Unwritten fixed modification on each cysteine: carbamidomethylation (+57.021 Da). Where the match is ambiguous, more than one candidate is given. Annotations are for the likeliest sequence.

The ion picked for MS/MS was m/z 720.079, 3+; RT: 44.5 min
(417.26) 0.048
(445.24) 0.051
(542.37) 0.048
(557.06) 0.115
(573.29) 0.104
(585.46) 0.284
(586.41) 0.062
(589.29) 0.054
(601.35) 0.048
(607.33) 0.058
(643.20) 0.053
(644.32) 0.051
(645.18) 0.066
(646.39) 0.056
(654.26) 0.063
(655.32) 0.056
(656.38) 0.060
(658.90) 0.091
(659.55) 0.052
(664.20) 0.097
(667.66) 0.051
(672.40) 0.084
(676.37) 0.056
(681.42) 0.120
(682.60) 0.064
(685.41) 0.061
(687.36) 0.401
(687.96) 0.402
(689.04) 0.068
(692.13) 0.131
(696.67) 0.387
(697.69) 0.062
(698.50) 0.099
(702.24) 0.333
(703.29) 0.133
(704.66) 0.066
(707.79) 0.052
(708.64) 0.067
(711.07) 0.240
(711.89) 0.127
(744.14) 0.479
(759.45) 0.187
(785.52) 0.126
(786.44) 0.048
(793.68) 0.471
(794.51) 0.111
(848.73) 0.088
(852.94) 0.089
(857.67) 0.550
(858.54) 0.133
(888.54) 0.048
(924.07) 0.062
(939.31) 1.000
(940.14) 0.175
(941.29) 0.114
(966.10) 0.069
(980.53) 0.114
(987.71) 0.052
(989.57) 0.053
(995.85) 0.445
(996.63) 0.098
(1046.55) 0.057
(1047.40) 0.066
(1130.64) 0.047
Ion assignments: y10²⁺ at 557.06; y11²⁺ +G at 585.46; y12²⁺ +F at 658.90; y13²⁺ +G at 687.36; y14²⁺ +L at 744.14; y15²⁺ +V at 793.68; y16²⁺ +Q at 857.67; y17²⁺ +Y at 939.31; y18²⁺ +I at 995.85; y18³⁺ at 664.20; y19³⁺ +P at 696.67; b4 at 445.24; b5 +Q at 573.29; b6 +V at 672.40; b7 +L at 785.52; b9 +GF at 989.57; b10 +G at 1046.55; y16-H2O²⁺ at 848.73; b6-H2O at 654.26
Rank 1: APIYQVLGFGPRSQGVILSR
Probability: 0.99
Competing matches: none
Calculated monoisotopic mass: 2157.2059 Da
Backbone bonds with an ion: 10 of 19
Cleavage: one end was not made by the enzyme
Residues the ladder does not order: P11-R20

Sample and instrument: Sample details: run type: standard; material: synthetic tryptic peptide pool. Instrument = Orbitrap Fusion ETD; fragmentation = CID. MS2 resolution: low (0.5 m/z tolerance). Origin: chemical peptide synthesis.